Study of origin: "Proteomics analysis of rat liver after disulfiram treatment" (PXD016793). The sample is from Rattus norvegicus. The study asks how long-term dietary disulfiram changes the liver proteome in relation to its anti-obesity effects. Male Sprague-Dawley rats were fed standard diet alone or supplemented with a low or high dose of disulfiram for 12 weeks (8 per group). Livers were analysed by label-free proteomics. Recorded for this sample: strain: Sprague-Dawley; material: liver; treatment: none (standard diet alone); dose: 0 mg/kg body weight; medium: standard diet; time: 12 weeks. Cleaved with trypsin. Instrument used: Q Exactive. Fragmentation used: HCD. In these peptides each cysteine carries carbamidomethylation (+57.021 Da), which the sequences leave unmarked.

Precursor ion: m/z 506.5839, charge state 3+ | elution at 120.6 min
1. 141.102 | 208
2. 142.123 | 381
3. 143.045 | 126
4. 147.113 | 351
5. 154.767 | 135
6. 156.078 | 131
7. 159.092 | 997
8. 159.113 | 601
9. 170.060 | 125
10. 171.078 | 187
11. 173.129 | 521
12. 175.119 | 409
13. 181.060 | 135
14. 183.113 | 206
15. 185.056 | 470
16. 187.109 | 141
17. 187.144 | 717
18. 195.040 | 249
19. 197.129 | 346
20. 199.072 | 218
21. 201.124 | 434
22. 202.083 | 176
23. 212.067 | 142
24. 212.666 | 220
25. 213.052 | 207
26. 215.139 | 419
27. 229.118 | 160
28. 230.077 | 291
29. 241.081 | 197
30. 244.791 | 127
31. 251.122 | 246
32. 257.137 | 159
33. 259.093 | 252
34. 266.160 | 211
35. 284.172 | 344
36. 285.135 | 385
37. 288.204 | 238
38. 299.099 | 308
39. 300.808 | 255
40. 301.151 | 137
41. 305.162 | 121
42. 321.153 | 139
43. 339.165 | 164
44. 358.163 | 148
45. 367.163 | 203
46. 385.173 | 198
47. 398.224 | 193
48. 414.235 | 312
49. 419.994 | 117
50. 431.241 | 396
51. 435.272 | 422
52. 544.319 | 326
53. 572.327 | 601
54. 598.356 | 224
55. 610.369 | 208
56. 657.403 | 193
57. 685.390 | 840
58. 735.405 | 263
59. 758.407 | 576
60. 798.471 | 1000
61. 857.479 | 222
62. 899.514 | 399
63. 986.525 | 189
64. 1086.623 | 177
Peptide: ESSVEEVWHFLR
How sure: very high
Modifications: none | Monoisotopic mass: 1516.7310 Da | Precursor mass error: -0.8 ppm | Matched intensity: 22% | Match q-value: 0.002 | Source protein: inorganic diphosphatase (Ppa2, D4A830) | Taxon: Rattus norvegicus | Measured neutral mass: 1516.730 Da | Order not shown by the fragments: E1-E5
Ions assigned:
ion	m/z
imm W	159.092
y(4)	572.327
y(5)	758.407
y(3)	435.272
y(1)	175.119
y(2)	288.204
y(6)	857.479
b(2)-18	199.072
b(4)-18	385.173
y(7)	986.525
internal-VEE	358.163